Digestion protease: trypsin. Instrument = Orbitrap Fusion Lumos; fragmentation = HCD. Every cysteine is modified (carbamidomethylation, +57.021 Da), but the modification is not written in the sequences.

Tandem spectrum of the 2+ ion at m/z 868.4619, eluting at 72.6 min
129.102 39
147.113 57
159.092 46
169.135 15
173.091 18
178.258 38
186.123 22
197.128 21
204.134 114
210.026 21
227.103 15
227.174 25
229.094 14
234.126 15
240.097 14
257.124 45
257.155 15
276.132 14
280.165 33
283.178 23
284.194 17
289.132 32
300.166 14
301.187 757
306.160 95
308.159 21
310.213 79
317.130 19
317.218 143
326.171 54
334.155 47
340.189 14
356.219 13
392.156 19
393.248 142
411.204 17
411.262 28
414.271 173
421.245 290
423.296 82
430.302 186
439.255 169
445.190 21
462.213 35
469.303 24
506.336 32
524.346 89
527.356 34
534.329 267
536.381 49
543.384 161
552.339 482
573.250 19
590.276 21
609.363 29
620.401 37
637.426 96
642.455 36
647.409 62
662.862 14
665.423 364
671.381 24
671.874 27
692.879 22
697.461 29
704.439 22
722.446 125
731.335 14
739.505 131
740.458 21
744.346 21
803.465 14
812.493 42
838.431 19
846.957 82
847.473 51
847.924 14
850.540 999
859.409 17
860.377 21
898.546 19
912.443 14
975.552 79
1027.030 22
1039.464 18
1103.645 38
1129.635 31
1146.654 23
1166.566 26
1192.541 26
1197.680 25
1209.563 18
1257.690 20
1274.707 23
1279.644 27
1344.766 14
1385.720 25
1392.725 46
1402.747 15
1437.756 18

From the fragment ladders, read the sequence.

The neutral mass calculated from the precursor m/z 868.4619 and charge 2+ is 1734.909 Da.

In the y series, reading runs from the C-terminus and begins at water plus a proton (19.018):
y1 147.113: +128.095 = K
y2 204.134: +57.021 = G
y3 301.187: +97.053 = P
y4 414.271: +113.084 = L/I
y5 527.356: +113.085 = L/I
y7 697.461: +170.105 = a gap that may be A + V, or G + L/I (this step gives no order)
y8 812.493: +115.032 = D
y9 975.552: +163.059 = Y
y10 1146.654: +171.102 = K(+43.01)
y11 1274.707: +128.053 = Q
From the end of the y ladder to the whole peptide (MH+): 461.21 = a stretch of undetermined residues

b-ion series, N-terminus onward, starting at 1.007 (a proton):
b2 334.155: +333.148 = a gap that may be F + W (this step gives no order)
b3 462.213: +128.058 = Q
b4 590.276: +128.063 = Q
b ion 1039.464: +449.188 = a stretch of undetermined residues
b ion 1209.563: +170.099 = a gap that may be A + V, or G + L/I (this step gives no order)

Combined: <333.148>QQK[+43.0058]YD<170.099>LLPGK. These steps give only the mass of each gap. L stands for leucine or isoleucine, which have the same mass.

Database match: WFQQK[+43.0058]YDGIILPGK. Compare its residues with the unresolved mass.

WF weighs 333.148, for the gap of 333.148.
GI weighs 170.106, for the gap of 170.099.
Calculated mass 1734.909 Da; observed 1734.909 Da.

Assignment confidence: 90%
Peaks accounted for:
| m/z | ion |
|---|---|
| 147.11 | y1 |
| 204.13 | y2 |
| 301.19 | y3 |
| 414.27 | y4 |
| 527.36 | y5 |
| 697.46 | y7 |
| 812.49 | y8 |
| 975.55 | y9 |
| 1146.65 | y10 |
| 1274.71 | y11 |
| 334.16 | b2 |
| 462.21 | b3 |
| 590.28 | b4 |
| 1039.46 | b7 |
| 1209.56 | b9 |
| 129.10 | y1-H2O |
| 186.12 | y2-H2O |
| 283.18 | y3-H2O |
| 1129.64 | y10-NH3 |
| 1257.69 | y11-NH3 |
| 692.88 | y12-H2O++ |
| 445.19 | b3-NH3 |
| 573.25 | b4-NH3 |
| 744.35 | b5-NH3 |
| 1192.54 | b9-NH3 |
| 306.16 | a2 |
| 284.19 | int(GII) |
| 159.09 | imm. W |